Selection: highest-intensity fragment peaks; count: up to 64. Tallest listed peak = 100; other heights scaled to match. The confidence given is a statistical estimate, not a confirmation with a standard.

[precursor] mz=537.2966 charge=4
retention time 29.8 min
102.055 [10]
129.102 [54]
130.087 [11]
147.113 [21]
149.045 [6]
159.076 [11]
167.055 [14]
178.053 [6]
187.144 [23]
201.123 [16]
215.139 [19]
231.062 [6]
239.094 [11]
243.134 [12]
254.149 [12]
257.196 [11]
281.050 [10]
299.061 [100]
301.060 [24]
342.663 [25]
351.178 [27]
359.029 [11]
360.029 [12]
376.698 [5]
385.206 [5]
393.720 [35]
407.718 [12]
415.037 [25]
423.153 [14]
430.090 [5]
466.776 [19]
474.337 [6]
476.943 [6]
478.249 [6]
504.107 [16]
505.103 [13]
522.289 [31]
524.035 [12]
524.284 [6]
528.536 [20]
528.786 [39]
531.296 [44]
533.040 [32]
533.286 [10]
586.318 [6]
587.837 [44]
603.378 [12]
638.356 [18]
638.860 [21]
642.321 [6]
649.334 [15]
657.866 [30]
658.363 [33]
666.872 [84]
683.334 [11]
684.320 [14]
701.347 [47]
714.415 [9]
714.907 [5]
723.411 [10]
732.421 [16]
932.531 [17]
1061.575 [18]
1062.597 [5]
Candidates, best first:
  KKVDDDLGTIESLEEAKKK, confident, 99%
PTMs: none
Molecular formula: C92H160N24O34
Precursor mass error: +2.1 ppm
Source protein: Myosin-10 (MYH10, P35580)
Residues: 1378-1396
Taxon: Homo sapiens
Observed mass: 2145.157 Da
Residues whose order the peaks leave open: V3-D5, S12-L13, A16-K18
Peak labels:
102.055  E immonium
129.102  b2(2+)
130.087  y1-17
147.113  y1
159.076  int. GT
187.144  int. TI-28
201.123  int. SL
215.139  int. TI
231.062  int. DD
243.134  int. IE
257.196  b2
342.663  b6-17(2+)
351.178  b6(2+)
407.718  b7(2+)
466.776  y8(2+)
474.337  y4
478.249  b9-17(2+)
522.289  y9-18(2+)
531.296  y9(2+)
533.040  p-17(4+)
533.286  p-17(4+) iso1
586.318  b5
587.837  y10(2+)
603.378  y5
638.356  y11(2+)
638.860  y11(2+) iso1
642.321  b12-18(2+)
657.866  y12-18(2+)
658.363  y12-17(2+)
666.872  y12(2+)
683.334  b6-18
684.320  b6-17
701.347  b6
714.415  y6-18
714.907  y13-17(2+)
723.411  y13(2+)
732.421  y6
932.531  y8
1061.575  y9

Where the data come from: The sample under study is from Homo sapiens. Sample conditions: strain: HUVEC; material: endothelial cell lysate immunoprecipitate; genotype: p130Cas 15F mutant overexpression; treatment: untreated; time: 0 min; extract: p130Cas IP; method: nanoLC-MS/MS Q Exactive, label-free DDA. enzyme=trypsin. Fragmentation type: HCD.